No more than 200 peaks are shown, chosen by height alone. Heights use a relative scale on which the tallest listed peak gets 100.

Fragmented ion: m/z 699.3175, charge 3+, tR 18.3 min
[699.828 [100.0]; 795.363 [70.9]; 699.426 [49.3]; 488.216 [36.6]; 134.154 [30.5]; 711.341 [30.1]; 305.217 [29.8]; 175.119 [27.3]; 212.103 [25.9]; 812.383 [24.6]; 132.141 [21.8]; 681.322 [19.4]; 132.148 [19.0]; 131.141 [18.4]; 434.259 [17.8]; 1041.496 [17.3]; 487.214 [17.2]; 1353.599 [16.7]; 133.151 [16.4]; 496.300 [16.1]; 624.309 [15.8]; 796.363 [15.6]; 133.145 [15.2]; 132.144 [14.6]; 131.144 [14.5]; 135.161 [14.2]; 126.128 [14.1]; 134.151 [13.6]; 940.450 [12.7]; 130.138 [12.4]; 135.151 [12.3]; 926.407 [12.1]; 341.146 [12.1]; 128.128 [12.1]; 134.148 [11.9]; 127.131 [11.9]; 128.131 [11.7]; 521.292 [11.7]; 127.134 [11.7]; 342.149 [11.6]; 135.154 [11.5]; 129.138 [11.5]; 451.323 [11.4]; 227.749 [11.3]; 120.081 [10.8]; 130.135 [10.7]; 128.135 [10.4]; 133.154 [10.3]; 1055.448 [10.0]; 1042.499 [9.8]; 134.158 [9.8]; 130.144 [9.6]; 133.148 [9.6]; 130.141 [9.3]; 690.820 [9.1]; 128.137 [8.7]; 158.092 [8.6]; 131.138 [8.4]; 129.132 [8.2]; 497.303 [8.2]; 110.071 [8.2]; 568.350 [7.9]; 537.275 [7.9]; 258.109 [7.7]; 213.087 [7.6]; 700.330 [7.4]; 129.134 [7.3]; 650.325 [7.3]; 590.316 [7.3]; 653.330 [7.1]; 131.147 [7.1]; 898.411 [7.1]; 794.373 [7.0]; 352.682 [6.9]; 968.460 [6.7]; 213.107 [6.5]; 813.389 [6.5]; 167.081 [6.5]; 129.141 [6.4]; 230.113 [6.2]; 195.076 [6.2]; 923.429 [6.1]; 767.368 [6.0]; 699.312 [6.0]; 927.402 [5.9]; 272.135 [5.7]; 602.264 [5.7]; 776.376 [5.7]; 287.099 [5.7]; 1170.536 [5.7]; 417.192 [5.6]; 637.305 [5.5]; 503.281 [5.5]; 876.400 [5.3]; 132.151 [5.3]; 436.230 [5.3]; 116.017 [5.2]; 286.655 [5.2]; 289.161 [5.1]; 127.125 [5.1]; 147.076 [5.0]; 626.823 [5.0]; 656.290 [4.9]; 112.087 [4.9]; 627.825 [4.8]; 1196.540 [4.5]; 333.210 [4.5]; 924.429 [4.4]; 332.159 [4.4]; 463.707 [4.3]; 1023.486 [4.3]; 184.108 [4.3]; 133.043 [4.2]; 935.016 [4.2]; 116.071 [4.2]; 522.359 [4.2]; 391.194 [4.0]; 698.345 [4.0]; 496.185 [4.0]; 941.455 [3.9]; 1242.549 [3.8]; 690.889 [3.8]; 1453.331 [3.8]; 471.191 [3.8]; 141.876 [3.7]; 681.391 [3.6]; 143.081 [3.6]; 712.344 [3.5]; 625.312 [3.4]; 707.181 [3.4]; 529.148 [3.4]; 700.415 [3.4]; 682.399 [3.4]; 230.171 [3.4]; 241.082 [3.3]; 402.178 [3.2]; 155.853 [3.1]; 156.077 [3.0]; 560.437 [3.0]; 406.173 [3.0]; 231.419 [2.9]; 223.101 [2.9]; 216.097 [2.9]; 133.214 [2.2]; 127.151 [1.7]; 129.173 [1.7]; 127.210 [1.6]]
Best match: [TMTpro]-ESC[Carbamidomethyl]NMETQTSSTFNR - confident, 99%
Calculated mass: 2094.9271 Da; Share of listed intensity explained: 62%; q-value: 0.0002; Source protein: Centriole and centriolar satellite protein OFD1 (OFD1, O75665); Protein positions: 155-169; Species: Homo sapiens; Stretches of unproven order: none
Fragment matches:
y1 175.119
y2 289.161
y3 436.230
y4 537.275
y5 624.309
y6 711.341
y7 812.383
y8 940.450
y9 1041.496
y10 1170.536
b1 434.259
b2 521.292
b3 681.322
b4 795.363
b5 926.407
b6 1055.448
y1-NH3 158.092
y2-NH3 272.135
y7-H2O 794.373
y8-NH3 923.429
y9-H2O 1023.486
b2-H2O 503.281
a3 653.330
a4 767.368
a5 898.411
p 3+ 699.312
internal-TQ-H2O 212.103
internal-TQ 230.113
imm(R-NH3) 112.087
imm(F) 120.081
imm(C(cam)) 133.043
whole tag 305.217
tag reporter 126.128
tag reporter 127.125
tag reporter 127.131
tag reporter 127.134
tag reporter 128.128
tag reporter 128.131
tag reporter 128.135
tag reporter 128.137
tag reporter 129.132
tag reporter 129.134
tag reporter 129.138
tag reporter 129.141
tag reporter 130.135
tag reporter 130.138
tag reporter 130.141
tag reporter 130.144
tag reporter 131.138
tag reporter 131.141
tag reporter 131.144
tag reporter 131.147
tag reporter 132.141
tag reporter 132.144
tag reporter 132.148
tag reporter 132.151
tag reporter 133.145
tag reporter 133.148
tag reporter 133.151
tag reporter 133.154
tag reporter 134.148
tag reporter 134.151
tag reporter 134.154
tag reporter 134.158
tag reporter 135.151
tag reporter 135.154
tag reporter 135.161
internal-TQ-H2O isotope 213.107
y5 isotope 625.312
y6 isotope 712.344
b4 isotope 796.363
y7 isotope 813.389
y8-NH3 isotope 924.429
b5 isotope 927.402
y8 isotope 941.455
y9 isotope 1042.499

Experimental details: The sample was obtained from Homo sapiens. The sample: material: cells. The sample was digested using trypsin. Precursor fragmentation: HCD.